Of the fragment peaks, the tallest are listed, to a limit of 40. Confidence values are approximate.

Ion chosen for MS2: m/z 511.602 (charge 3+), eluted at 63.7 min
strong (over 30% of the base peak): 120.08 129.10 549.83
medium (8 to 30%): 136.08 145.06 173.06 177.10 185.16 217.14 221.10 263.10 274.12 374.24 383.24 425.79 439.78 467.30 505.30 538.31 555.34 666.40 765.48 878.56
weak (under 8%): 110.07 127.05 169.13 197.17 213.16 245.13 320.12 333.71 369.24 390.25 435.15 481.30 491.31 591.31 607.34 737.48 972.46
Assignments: [(120.08, "imm(F)"), (145.06, "a2"), (173.06, "b2"), (185.16, "internal VL-CO"), (213.16, "internal VL"), (217.14, "internal LM-CO"), (221.10, "y2"), (245.13, "internal LM"), (263.10, "internal FD"), (320.12, "b3"), (435.15, "b4"), (538.31, "internal PRGNI"), (549.83, "y10(2+)"), (591.31, "b11-H2O(2+)"), (607.34, "y11(2+)"), (666.40, "internal PRGNIK"), (972.46, "b9")]
Match: DGFDPRGNIKVLMA (good)
Formula: C67H109N19O20S; Theoretical neutral mass: 1531.7817 Da; Bonds covered: 5 of 13; Protein match: 26S proteasome regulatory subunit 7 (PSMC2, P35998); Location: 307-320; Species: Homo sapiens

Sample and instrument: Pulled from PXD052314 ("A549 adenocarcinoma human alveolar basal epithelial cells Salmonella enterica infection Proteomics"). Organisms in this study: Escherichia coli and Homo sapiens. The peptides went into the measurement without being digested by a protease. The spectra come from Orbitrap Exploris 480, and fragmentation was by HCD.